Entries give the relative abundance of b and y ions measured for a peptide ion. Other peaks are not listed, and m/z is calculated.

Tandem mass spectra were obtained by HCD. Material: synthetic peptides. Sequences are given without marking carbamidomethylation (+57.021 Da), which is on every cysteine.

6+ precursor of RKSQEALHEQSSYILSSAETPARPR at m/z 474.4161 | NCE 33
(175.119, 6) y1
(272.172, 17) y2
(298.685, 9) y5++
(328.846, 1) y9+++
(349.209, 18) y6++
(360.525, 2) b9+++
(403.211, 10) b10+++
(413.730, 11) y7++
(432.221, 6) b11+++
(449.249, 26) y8++
(461.232, 5) b12+++
(475.762, 9) b8++
(492.765, 38) y9++
(536.281, 100) y10++
(540.283, 12) b9++
(592.823, 19) y11++
(596.363, 9) y5
(604.313, 18) b10++
(629.337, 1) b5
(647.829, 12) b11++
(691.345, 28) b12++
(697.410, 3) y6
(700.374, 1) b6
(772.876, 22) b13++
(813.458, 4) b7
(826.453, 1) y7
(829.418, 4) b14++
(950.517, 3) b8
(1079.559, 2) b9

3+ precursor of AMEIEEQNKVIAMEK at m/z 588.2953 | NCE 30
(147.113, 16) y1
(203.085, 35) b2
(276.155, 10) y2
(332.127, 16) b3
(407.196, 10) y3
(445.212, 1) b4
(478.233, 20) y4
(530.795, 1) y9++
(591.317, 15) y5
(595.316, 15) y10++
(659.837, 37) y11++
(690.385, 10) y6
(716.379, 53) y12++
(780.901, 100) y13++
(818.480, 5) y7
(846.421, 9) y14++
(932.523, 8) y8
(1060.582, 4) y9
(1189.625, 4) y10
(1318.667, 4) y11

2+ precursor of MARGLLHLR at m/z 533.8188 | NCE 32
(175.119, 100) y1
(203.085, 11) b2
(288.203, 10) y2
(359.186, 15) b3
(390.221, 42) b7++
(416.207, 2) b4
(425.262, 13) y3
(432.780, 11) y7++
(446.763, 14) b8++
(468.299, 6) y8++
(529.292, 4) b5
(538.346, 15) y4
(642.376, 26) b6
(651.430, 5) y5
(708.452, 44) y6
(779.435, 32) b7
(892.519, 28) b8

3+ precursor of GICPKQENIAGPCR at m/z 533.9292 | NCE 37
(171.113, 7) b2
(175.119, 12) y1
(216.605, 9) y3++
(245.116, 5) y4++
(280.634, 1) y5++
(331.143, 9) b3
(335.150, 5) y2
(432.202, 16) y3
(464.221, 1) b8++
(489.224, 76) y4
(556.291, 1) b5
(560.261, 100) y5
(586.796, 5) y10++
(635.322, 5) y11++
(673.345, 12) y6
(684.350, 4) b6
(715.337, 3) y12++
(787.388, 8) y7
(813.392, 6) b7
(916.431, 8) y8
(927.435, 19) b8
(1044.489, 12) y9
(1172.584, 3) y10

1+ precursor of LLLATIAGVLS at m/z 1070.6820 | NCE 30
(227.175, 95) b2
(340.259, 57) b3
(411.297, 39) b4
(512.344, 100) b5
(625.428, 20) b6
(753.487, 28) b8
(852.555, 16) b9